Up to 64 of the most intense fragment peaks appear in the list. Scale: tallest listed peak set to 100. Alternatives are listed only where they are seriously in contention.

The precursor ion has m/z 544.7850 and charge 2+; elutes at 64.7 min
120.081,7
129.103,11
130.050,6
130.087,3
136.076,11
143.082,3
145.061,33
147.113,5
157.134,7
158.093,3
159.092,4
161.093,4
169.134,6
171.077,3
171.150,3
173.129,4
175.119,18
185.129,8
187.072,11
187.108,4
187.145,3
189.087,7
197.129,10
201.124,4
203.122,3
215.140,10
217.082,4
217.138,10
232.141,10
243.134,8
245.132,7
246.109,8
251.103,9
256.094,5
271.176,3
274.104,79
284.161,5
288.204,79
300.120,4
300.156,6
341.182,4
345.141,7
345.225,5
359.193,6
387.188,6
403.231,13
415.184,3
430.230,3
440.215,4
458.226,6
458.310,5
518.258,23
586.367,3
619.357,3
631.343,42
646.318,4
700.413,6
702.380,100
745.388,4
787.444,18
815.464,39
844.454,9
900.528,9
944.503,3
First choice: SGEIAIDDIR
Probability correct: 0.99
Mods: none
Error: +4.1 ppm
Bonds covered: 8 of 9
Protein: Neuropilin-2 (NRP2, O60462)
Organism: Homo sapiens
Neutral mass: 1087.555 Da
Order not shown by the fragments: S1-G2
Ion assignments: b2 = 145.061 | int(IA-CO) = 157.134 | y1-NH3 = 158.093 | y1 = 175.119 | int(IA) = 185.129 | int(GE) = 187.072 | int(EI-CO) = 215.140 | int(EI) = 243.134 | a3 = 246.109 | b3-H2O = 256.094 | y2-NH3 = 271.176 | b3 = 274.104 | y2 = 288.204 | int(GEI) = 300.156 | a4 = 359.193 | b4 = 387.188 | y3 = 403.231 | int(AIDD) = 415.184 | a5 = 430.230 | b5-H2O = 440.215 | b5 = 458.226 | y4 = 518.258 | y5 = 631.343 | y6 = 702.380 | y7 = 815.464 | y8 = 944.503

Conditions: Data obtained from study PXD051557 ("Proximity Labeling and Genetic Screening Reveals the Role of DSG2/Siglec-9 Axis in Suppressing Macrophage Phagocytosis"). Sample species: Homo sapiens. Sample details: strain: A375 melanoma cell line; material: cells; extract: streptavidin enrichment of biotinylated proteins. Protein cleavage by trypsin. Acquired on Q Exactive with HCD.